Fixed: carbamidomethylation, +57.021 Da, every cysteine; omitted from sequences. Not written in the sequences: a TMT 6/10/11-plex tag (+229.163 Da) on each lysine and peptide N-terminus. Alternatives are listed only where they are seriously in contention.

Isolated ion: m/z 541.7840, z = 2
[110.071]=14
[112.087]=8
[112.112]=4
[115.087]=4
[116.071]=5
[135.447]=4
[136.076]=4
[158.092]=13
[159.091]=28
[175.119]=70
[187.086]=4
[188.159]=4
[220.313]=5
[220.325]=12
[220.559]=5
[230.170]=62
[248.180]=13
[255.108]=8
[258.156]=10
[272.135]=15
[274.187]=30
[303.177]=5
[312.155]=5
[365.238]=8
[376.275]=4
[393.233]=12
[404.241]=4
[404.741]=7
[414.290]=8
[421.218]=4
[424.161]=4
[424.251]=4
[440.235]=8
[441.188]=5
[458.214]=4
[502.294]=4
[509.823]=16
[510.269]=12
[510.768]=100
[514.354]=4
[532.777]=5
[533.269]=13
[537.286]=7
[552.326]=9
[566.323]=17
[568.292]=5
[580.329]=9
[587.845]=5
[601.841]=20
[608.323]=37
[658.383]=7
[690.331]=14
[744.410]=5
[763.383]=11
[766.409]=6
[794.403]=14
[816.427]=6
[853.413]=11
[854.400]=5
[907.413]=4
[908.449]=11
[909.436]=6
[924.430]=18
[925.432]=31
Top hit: YSGAWNR
Probability correct: 99%
Modifications: only the fixed ones
Formula: C46[13C]4H72N13[15N]O13
Precursor error: +2.5 ppm
Explained intensity: 41%
From protein: Outer membrane protein assembly factor BamD (DQK91_06850, A0A6P1ZJD9)
Residues: 185-191
Species: Oceanidesulfovibrio marinus
Stretches of unproven order: S2-G3
Annotation: y1 (175.12); y6 (690.33); b1 (393.23); b3 (537.29); b4 (608.32); b5 (794.40); b6 (908.45); y1-NH3 (158.09); y2-NH3 (272.14); y3-NH3 (458.21); a1 (365.24); a4 (580.33); a5 (766.41); parent-H2O²⁺ (532.78); parent-NH3²⁺ (533.27); immonium R-NH3 (112.09); immonium Y (136.08); immonium W (159.09); whole tag (230.17)

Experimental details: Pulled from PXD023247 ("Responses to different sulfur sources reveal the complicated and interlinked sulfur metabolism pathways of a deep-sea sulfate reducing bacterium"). The sample material stems from Oceanidesulfovibrio marinus. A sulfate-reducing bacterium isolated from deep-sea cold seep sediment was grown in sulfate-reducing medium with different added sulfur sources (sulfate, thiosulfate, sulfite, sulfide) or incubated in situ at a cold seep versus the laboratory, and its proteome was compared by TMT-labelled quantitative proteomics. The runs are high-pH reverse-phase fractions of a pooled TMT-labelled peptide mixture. enzyme=trypsin. Fragmentation was carried out by HCD, with Q Exactive Plus as the instrument.